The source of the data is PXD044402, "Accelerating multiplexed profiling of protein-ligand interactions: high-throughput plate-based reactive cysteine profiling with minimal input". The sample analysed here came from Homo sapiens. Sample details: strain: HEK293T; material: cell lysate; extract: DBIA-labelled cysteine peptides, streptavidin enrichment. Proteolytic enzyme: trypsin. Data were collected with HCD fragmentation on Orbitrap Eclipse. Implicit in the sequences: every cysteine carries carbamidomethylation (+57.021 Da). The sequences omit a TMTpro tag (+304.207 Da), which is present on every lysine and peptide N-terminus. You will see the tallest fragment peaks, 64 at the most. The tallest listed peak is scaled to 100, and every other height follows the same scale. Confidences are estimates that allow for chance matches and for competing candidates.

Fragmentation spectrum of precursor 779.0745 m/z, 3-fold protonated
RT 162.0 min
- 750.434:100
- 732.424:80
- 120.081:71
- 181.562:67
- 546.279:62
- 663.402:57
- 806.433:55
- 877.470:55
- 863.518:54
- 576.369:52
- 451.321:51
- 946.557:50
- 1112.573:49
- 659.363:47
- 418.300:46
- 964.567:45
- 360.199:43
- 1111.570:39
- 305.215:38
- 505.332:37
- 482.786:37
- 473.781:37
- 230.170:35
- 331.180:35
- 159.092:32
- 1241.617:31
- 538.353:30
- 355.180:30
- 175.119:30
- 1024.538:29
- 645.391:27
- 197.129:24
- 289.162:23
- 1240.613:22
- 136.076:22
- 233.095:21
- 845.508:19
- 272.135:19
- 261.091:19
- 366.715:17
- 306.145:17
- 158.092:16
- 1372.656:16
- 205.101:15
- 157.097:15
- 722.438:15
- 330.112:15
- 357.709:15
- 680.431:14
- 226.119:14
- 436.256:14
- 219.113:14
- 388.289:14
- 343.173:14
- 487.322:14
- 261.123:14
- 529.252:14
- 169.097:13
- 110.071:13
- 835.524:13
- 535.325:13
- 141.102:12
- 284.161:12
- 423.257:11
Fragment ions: imm F (120.081), y1-17 (158.092), imm W (159.092), y1 (175.119), internal TM-28 (205.101), internal FA (219.113), internal TM (233.095), internal ME (261.091), y3-17 (272.135), y3 (289.162), cleaved tag (305.215), internal SFA (306.145), y4-17 (343.173), y4 (360.199), b1 (418.300), b2-18 (487.322), b2 (505.332), y5-17 (529.252), y5 (546.279), b3 (576.369), b4-18 (645.391), y6 (659.363), b4 (663.402), a5 (722.438), b5-18 (732.424), b5 (750.434), y7 (806.433), a6 (835.524), b6-18 (845.508), b6 (863.518), y8 (877.470), b7-18 (946.557), b7 (964.567), y9 (1024.538), y10 (1111.570), y10 iso1 (1112.573), y11 (1240.613), y11 iso1 (1241.617)
Possible sequences:
1) LSASSLTMESFAFLWAGGR, 99%
Elemental formula: C100[13C]7H164N24[15N]2O30S
Intensity explained: 70%
Backbone bonds with an ion: 17 of 18
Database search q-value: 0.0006
From protein: Heterogeneous nuclear ribonucleoprotein U (HNRNPU, Q00839)
Residues: 306-324